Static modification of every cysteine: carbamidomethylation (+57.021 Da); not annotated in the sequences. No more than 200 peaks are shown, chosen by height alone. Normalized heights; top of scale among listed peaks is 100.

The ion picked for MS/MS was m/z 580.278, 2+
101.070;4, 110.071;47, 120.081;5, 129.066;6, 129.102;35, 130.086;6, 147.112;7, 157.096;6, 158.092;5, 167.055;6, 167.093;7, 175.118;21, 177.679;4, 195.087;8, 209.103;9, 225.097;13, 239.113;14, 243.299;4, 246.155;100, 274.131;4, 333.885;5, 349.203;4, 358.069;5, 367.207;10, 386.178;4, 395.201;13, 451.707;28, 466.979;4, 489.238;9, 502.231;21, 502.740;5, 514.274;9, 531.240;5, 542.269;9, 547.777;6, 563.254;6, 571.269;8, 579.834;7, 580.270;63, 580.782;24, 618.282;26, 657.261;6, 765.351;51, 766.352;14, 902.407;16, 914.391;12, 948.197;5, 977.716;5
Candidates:
  GVTHFEAGDAR (secure)
PTMs: none
Bonds covered: 7 of 10
Order taken from the database: G1-V2, A7-D9
Interpreted peaks:
- 246.155: y2+
- 765.351: y7+
- 110.071: imm. H
- 129.102: a2+
- 451.707: y8++
- 618.282: y6+
- 175.118: y1+
- 502.231: y9++
- 902.407: y8+
- 239.113: TH internal
- 766.352: y7+ M+1
- 395.201: b4+
- 914.391: b9+
- 367.207: a4+
- 489.238: y5+
- 542.269: b5+
- 514.274: a5+
- 571.269: p-H2O++
- 157.096: b2+
- 129.066: AG internal
- 120.081: imm. F
- 158.092: y1-NH3+
- 386.178: THF internal
- 101.070: AG-CO internal

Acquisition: Species sampled: Marchantia polymorpha. Sample details: run type: fraction series; material: thallus with rhizoids; pooled conditions: Tak-1, Tak-2, Mpfer-1, Mpmri-1; extract: strong cation exchange fractionation; fraction: SCX fraction 8. The peptides result from digestion with trypsin. Instrument: Q Exactive Plus, HCD.